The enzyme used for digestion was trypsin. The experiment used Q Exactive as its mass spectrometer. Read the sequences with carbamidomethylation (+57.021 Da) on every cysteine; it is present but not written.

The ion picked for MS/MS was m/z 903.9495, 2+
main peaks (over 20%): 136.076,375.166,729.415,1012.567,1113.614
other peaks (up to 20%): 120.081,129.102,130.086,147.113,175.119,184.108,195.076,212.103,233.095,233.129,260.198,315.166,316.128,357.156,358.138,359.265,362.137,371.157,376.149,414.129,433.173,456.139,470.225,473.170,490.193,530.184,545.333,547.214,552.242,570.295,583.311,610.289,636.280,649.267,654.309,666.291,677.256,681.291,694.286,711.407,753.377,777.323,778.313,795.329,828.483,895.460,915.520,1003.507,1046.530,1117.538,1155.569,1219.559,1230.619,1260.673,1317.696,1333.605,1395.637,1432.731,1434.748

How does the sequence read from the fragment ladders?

Given a precursor m/z of 903.9495 and a charge of 2+, the neutral mass equals 1805.884 Da.

y ladder from the C-terminus, baseline water + proton = 19.018:
y1 147.113: +128.095 = K
y2 260.198: +113.085 = L/I
y3 359.265: +99.067 = V
y? 545.333: +186.068 = perhaps W, or A + D, or E + G (order unknown)
y? 729.415: +184.082 = perhaps P + S (order unknown)
y? 828.483: +99.068 = V
y? 915.520: +87.037 = S
y? 1012.567: +97.047 = P
y? 1113.614: +101.047 = T
y? 1260.673: +147.059 = F
y? 1317.696: +57.023 = G
y? 1432.731: +115.035 = D
Going from the last y ion to the whole peptide (MH+): 374.16 = an unresolved gap

b ladder from the N-terminus, baseline proton = 1.007:
b2 212.103: +211.096 = perhaps N + P (order unknown)
b3 375.166: +163.063 = Y
b4 490.193: +115.027 = D
b5 547.214: +57.021 = G
b6 694.286: +147.072 = F
b7 795.329: +101.043 = T

That gives <211.096>YDGFTPSV<184.082><186.068>VLK; these steps do not settle the rest. Each L may be isoleucine.

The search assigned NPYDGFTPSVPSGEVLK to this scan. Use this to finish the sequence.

- NP: calculated 211.096, observed 211.096
- PS: calculated 184.085, observed 184.082
- GE: calculated 186.064, observed 186.068
The whole peptide comes to 1805.884 Da, against 1805.884 measured.

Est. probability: 0.99
Labelled peaks:
mz,ion
120.081,Imm-F
129.102,y1-H2O
130.086,y1-NH3
136.076,Imm-Y
147.113,y1
184.108,a2
195.076,b2-NH3
212.103,b2
260.198,y2
357.156,b3-H2O
358.138,b3-NH3
359.265,y3
371.157,PSGE internal
375.166,b3
376.149,PYD internal
433.173,PYDG internal
470.225,PSGEV internal
473.170,b4-NH3
490.193,b4
530.184,b5-NH3
545.333,y5
547.214,b5
583.311,PSGEVL internal
666.291,a6
677.256,b6-NH3
681.291,PYDGFT internal
694.286,b6
711.407,y7-H2O
729.415,y7
777.323,b7-H2O
795.329,b7
828.483,y8
915.520,y9
1012.567,y10
1113.614,y11
1260.673,y12
1317.696,y13
1432.731,y14